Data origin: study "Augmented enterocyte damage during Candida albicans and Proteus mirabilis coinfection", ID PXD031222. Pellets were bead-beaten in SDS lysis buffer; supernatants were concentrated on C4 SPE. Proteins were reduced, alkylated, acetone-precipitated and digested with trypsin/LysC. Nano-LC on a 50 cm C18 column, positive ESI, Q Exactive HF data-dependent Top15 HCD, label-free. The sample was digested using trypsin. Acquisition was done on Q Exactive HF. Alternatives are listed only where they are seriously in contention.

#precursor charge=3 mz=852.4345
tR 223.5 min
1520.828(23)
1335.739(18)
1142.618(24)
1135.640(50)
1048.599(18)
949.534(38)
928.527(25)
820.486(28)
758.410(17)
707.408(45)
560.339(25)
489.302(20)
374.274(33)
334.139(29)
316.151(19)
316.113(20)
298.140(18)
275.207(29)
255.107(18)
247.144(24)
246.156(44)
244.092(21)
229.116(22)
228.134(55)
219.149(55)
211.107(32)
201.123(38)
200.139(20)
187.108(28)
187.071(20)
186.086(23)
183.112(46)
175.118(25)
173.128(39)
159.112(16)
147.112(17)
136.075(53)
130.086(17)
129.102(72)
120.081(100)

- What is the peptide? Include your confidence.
  LNEGEEYTVGQSISVEIFADVKK
Est. probability: 99%

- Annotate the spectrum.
  y1: 147.112
y2: 275.207
y3: 374.274
y4: 489.302
y5: 560.339
y6: 707.408
y7: 820.486
y8: 949.534
y9: 1048.599
y10: 1135.640
y12: 1335.739
y14: 1520.828
b2: 228.134
y1-H2O: 129.102
y1-NH3: 130.086
b2-NH3: 211.107
a2: 200.139
SV-CO internal: 159.112
TV-CO internal: 173.128
TV-H2O internal: 183.112
GQ internal: 186.086
EG internal: 187.071
SV internal: 187.108
TV internal: 201.123
VE internal: 229.116
NE internal: 244.092
SVE-H2O internal: 298.140
EGE internal: 316.113
SVE internal: 316.151
FAD internal: 334.139
immonium F: 120.081
immonium Y: 136.075

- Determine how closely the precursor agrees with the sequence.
  Since the calculated m/z is 852.4340, the error works out to +0.6 ppm.

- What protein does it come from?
  Large ribosomal subunit protein uL3 (rplC, B4F1I4, Proteus mirabilis), residues 84 to 106.

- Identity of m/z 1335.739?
  The ion observed at m/z 1335.739 is y12. It represents the last 12 residues (SISVEIFADVKK), charge 1+.

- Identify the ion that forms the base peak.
  Peak at m/z 120.081, assigned immonium F: the immonium ion of phenylalanine.